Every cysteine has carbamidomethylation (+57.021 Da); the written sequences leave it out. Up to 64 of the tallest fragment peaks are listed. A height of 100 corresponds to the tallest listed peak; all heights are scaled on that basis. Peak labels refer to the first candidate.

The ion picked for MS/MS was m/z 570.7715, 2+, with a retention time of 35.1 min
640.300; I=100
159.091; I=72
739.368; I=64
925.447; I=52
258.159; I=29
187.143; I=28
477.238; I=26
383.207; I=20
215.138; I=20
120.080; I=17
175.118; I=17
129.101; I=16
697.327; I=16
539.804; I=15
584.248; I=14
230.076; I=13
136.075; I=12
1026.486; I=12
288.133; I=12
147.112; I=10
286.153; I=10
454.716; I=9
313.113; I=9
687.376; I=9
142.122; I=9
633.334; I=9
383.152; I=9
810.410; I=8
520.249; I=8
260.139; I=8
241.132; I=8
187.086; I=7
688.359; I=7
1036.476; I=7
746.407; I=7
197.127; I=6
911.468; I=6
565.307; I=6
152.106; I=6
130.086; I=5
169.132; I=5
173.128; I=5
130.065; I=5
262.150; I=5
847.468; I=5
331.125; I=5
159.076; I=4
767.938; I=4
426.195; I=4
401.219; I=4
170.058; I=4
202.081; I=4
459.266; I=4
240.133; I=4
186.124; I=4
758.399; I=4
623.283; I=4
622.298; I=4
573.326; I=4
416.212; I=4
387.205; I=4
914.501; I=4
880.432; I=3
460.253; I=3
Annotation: 175.118 [y1 +R]; 584.248 [y4 +FM(ox)D]; 697.327 [y5 +I]; 810.410 [y6 +L]; 911.468 [y7 +T]; 1026.486 [y8 +D]; 230.076 [b2 +ND]; 331.125 [b3 +T]; 520.249 [y4-CH4SO]; 633.334 [y5-CH4SO]; 847.468 [y7-CH4SO]; 313.113 [b3-H2O]; 426.195 [b4-H2O]; 202.081 [a2]; 120.080 [Imm-F]
Call: NDTLIFM(ox)DR
Confidence in the match: 0.99
Mods: oxidation on M7
Chemical formula: C48H77N13O17S
Theoretical neutral mass: 1139.5281 Da
Share of listed intensity explained: 18%
Bonds covered: 6 of 8
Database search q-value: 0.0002
Protein match: Retinoblastoma-like protein homolog lin-35 (lin-35, G5EDT1)
Neutral mass: 1139.528 Da
Stretches of unproven order: F6-D8

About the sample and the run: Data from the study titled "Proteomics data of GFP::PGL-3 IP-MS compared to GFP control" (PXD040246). The sample analysed here came from Caenorhabditis elegans. The sample: material: embryos; treatment: heat stress (26 °C); extract: GFP-Trap immunoprecipitation. Enzymatic digestion was performed using trypsin. Acquired on Orbitrap Exploris 480 with HCD.